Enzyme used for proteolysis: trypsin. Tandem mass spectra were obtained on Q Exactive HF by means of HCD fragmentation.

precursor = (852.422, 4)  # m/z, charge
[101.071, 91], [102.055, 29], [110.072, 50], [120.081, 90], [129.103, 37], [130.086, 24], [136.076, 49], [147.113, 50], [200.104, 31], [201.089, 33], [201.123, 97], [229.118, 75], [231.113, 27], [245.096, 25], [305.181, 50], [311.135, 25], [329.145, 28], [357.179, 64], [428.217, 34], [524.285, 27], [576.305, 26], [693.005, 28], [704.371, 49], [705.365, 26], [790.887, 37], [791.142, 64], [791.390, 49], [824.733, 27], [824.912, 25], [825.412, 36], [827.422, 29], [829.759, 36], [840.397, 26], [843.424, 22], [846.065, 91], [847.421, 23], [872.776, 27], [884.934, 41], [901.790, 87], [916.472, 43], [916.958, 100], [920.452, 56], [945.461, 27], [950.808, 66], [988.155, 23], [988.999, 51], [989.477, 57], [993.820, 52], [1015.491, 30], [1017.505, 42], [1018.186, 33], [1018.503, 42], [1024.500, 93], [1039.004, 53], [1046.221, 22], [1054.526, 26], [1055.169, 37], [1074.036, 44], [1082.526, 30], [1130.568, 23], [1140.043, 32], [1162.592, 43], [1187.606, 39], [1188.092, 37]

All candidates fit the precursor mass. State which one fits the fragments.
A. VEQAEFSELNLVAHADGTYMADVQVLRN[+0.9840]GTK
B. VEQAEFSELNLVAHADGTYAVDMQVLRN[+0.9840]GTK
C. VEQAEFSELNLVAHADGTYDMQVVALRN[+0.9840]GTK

VEQAEFSELNLVAHADGTYAVDMQVLRN[+0.9840]GTK, listed as B.

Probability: 0.95
Labelled peaks:
201.12,a2
1024.50,y19++
101.07,imm(Q)
120.08,imm(F)
901.79,y25+++
229.12,b2
950.81,y26+++
357.18,b3
920.45,y17++
993.82,y27+++
110.07,imm(H)
147.11,y1
305.18,y3
136.08,imm(Y)
1074.04,y20++
1162.59,y10
1017.51,y28+++
884.93,y16++
1187.61,y22++
129.10,y1-H2O
829.76,y23+++
428.22,b4
201.09,internal AE
200.10,internal QA
1015.49,b9-H2O
827.42,y15++
102.06,imm(E)
329.15,internal EQA
524.29,y9++
872.78,y24+++
576.31,y5
311.14,internal EQA-H2O
130.09,y1-NH3
1130.57,y21++